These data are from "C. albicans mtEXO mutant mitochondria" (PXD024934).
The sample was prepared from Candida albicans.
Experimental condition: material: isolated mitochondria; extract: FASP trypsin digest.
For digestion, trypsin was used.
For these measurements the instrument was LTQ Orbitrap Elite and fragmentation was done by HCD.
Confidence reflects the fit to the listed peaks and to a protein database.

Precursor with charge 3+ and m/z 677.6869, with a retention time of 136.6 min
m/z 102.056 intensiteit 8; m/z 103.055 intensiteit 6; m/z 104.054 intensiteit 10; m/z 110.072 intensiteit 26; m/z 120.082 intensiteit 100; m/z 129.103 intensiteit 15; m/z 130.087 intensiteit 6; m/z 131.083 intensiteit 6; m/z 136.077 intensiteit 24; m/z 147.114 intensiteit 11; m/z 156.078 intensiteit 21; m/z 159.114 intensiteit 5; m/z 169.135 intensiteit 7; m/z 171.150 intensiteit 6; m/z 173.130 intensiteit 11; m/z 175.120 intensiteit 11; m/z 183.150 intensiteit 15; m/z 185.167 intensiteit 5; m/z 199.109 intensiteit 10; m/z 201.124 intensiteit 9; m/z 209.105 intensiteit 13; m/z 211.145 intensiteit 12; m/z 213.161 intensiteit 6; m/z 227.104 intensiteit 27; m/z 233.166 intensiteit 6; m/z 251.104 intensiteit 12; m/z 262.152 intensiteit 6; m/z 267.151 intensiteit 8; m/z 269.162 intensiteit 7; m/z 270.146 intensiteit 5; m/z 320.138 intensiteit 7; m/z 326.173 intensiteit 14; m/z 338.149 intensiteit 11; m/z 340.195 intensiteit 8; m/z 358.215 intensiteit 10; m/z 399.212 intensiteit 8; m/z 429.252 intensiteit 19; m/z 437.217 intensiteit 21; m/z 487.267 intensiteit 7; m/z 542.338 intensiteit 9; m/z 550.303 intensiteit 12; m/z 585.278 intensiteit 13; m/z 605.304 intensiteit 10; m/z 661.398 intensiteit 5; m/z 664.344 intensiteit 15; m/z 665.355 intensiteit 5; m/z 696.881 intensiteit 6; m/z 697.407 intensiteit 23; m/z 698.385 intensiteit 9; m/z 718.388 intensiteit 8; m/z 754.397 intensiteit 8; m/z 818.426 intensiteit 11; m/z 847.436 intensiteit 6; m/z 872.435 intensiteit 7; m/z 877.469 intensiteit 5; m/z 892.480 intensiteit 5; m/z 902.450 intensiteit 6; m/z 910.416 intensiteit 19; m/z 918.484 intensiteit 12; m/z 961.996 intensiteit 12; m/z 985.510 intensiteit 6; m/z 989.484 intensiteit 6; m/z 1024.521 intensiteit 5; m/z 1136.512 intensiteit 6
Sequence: HAEVINMDPEVVPLFAIH (confident)
Molecular formula: C93H143N23O26S | Mass error: +4.6 ppm | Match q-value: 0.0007 | Cleavage: one end was not made by the enzyme | Residues the ladder does not order: H1-A2, M7-D8, P9-E10, P13-L14, F15-A16
Peak labels:
y1: 156.078
y2: 269.162
y4: 487.267
y6: 697.407
b2: 209.105
b3: 338.149
b4: 437.217
b5: 550.303
b6: 664.344
b8: 910.416
b10: 1136.512
b3-H2O: 320.138
PL-CO internal: 183.150
VI-CO internal: 185.167
PE-CO internal: 199.109
PL internal: 211.145
VI internal: 213.161
PE internal: 227.104
PEV internal: 326.173
PLF internal: 358.215
PLFA internal: 429.252
PLFAI internal: 542.338
imm E: 102.056
imm M: 104.054
imm H: 110.072
imm F: 120.082